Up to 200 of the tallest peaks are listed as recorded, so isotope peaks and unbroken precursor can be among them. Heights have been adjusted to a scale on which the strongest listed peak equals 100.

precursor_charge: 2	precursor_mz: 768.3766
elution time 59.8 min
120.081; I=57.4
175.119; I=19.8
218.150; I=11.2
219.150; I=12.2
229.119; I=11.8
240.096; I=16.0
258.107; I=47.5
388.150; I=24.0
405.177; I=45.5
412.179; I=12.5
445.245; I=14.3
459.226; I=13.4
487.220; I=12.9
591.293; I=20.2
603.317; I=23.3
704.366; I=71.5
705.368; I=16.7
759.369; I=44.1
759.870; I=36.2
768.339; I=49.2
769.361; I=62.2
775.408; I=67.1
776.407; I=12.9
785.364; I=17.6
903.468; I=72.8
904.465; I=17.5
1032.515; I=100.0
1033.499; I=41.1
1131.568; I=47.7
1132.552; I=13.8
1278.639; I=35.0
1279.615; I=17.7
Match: QEFVEQATASAAQR
Posterior probability: 0.99
Not ruled out: nothing close
Monoisotopic mass: 1534.7376 Da; Error: +0.7 ppm; Backbone bonds with an ion: 9 of 13; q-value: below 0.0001; From protein: Methyltransferase domain-containing protein (CHLRE_01g029000v5, A0A2K3E6R5); Residues: 225-238; Protein's organism: Chlamydomonas reinhardtii; Order not fixed by the main ion series: Q1-E2, A9-S10, A11-Q13
Fragment assignments:
175.119 y1
445.245 y4
603.317 y6
704.366 y7
775.408 y8
903.468 y9
1032.515 y10
1131.568 y11
1278.639 y12
258.107 b2
405.177 b3
240.096 b2-H2O
388.150 b3-NH3
487.220 b4-NH3
759.369 p-H2O^2
229.119 internal-VE
120.081 imm(F)
705.368 y7 isotope
759.870 p-H2O^2 isotope
776.407 y8 isotope
904.465 y9 isotope

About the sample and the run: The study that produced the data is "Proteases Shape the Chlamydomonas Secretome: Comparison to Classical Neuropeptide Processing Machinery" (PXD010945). Species sampled: Chlamydomonas reinhardtii. Conditions of this sample: material: soluble secretome of mating gametes; extract: SDS-PAGE gel slice, tryptic digest. Digestion: trypsin. Instrument: Orbitrap Fusion.